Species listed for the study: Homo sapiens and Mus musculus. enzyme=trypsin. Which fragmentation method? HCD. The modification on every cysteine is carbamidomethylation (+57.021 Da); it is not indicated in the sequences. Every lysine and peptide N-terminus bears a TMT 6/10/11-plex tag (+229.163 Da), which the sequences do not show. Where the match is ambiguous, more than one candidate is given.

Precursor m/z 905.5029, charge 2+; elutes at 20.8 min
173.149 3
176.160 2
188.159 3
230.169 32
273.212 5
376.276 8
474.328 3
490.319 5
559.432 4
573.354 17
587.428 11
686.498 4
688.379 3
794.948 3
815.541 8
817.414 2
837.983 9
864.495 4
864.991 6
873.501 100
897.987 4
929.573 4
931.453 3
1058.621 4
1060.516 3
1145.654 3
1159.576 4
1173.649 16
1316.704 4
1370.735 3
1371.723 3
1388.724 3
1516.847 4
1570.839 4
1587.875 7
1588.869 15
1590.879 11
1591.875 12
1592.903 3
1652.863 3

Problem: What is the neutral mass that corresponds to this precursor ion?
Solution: The calculation (m/z − 1.00728) × 2 returns 1808.991 Da.

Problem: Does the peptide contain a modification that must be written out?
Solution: Yes, specifically oxidation on M7.

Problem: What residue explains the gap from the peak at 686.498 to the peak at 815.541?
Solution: The residue matching the gap of 129.043 is glutamate (E), residue mass 129.043.

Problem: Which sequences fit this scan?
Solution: KVENEDM[+15.9949]NK
ID confidence: very strong, 99%

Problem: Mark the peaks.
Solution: 230.169 = cleaved tag | 376.276 = y1 | 490.319 = y2 | 559.432 = a1 | 573.354 = y3-CH4SO | 587.428 = b1 | 686.498 = b2 | 688.379 = y4-CH4SO | 815.541 = b3 | 873.501 = parent-CH4SO 2+ | 1058.621 = b5 | 1060.516 = y7-CH4SO | 1145.654 = a6 | 1159.576 = y8-CH4SO | 1173.649 = b6 | 1370.735 = b8-CH4SO

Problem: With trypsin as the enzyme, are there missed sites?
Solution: 1, C-terminal to K1.